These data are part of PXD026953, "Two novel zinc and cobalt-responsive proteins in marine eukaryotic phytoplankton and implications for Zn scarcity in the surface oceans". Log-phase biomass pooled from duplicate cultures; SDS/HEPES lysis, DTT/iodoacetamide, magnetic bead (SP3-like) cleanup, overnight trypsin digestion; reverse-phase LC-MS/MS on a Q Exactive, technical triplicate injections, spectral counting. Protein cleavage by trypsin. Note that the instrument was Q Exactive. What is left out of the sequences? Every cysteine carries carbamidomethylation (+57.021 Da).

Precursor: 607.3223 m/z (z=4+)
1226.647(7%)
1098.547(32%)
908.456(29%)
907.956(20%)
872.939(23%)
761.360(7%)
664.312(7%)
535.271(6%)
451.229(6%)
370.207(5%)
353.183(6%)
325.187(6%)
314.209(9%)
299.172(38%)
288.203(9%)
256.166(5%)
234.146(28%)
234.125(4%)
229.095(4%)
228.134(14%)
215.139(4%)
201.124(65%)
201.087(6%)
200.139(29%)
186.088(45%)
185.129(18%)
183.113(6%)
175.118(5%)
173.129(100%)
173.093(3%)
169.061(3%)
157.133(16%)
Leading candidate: SLIANLAAANNFKPSHLETAESK
Estimated confidence: 90%
Close rivals: n/a
Modifications: none | Precursor mass error: -0.0 ppm | Matched intensity: 87% | Bonds covered: 8 of 22 | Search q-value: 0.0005
Marked peaks: 157.133 internal-IA-CO, 173.093 y3-H2O²⁺, 173.129 a2, 183.113 b2-H2O, 185.129 internal-IA, 186.088 internal-AN, 200.139 internal-NL-CO, 201.087 internal-AE, 201.124 b2, 228.134 internal-NL, 229.095 internal-NN, 234.146 y2, 256.166 internal-LAA, 299.172 internal-IAN, 314.209 b3, 370.207 internal-ANLA, 535.271 y5, 664.312 y6, 907.956 y17²⁺, 908.456 y17²⁺+i, 1098.547 y10, 1226.647 y11